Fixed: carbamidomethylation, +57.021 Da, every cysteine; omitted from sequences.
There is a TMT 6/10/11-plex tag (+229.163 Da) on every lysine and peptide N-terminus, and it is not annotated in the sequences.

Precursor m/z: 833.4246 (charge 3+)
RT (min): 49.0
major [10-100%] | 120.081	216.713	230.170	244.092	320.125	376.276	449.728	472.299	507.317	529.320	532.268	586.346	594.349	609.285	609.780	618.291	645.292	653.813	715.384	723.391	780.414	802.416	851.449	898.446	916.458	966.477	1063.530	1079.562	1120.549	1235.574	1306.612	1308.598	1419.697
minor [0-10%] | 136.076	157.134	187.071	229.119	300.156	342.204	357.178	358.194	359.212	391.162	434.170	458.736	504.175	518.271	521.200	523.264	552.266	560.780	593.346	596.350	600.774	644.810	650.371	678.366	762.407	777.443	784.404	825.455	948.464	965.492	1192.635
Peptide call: ELGGESNFGDALLDAGESMK
Estimated confidence: 99%
Runners-up: nothing close
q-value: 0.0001
Protein match: Endophilin-A2 (Sh3gl1, O35964)
Location: 103-122
Organism: Rattus norvegicus
Order not shown by the fragments: none
Peaks accounted for: 780.41 = y5 | 966.48 = y7 | 916.46 = b7 | 594.35 = y3 | 376.28 = y1 | 120.08 = F immonium | 715.38 = b5 | 507.32 = y2 | 1306.61 = b11 | 851.45 = y6 | 1079.56 = y8 | 723.39 = y4 | 802.42 = b6 | 1235.57 = b10 | 320.13 = int. FGD | 1063.53 = b8 | 230.17 = cleaved tag | 1419.70 = b12 | 472.30 = b2 | 529.32 = b3 | 586.35 = b4 | 898.45 = b7-H2O | 244.09 = int. GGE | 1120.55 = b9 | 391.16 = int. FGDA | 300.16 = int. DAL | 948.46 = y7-H2O | 359.21 = b1 | 187.07 = int. GE | 434.17 = int. NFGD | 357.18 = int. LGGE | 784.40 = b6-H2O | 342.20 = int. LLD | 762.41 = y5-H2O | 229.12 = int. LD

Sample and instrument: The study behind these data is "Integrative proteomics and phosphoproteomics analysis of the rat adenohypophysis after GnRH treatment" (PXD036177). Sample origin: Rattus norvegicus. The sample: material: adenohypophysis; multiplexed conditions: negative control and GnRH (gonadorelin) treated. The protein sample was treated with trypsin for digestion. Tandem mass spectra were obtained on Q Exactive HF by means of HCD fragmentation.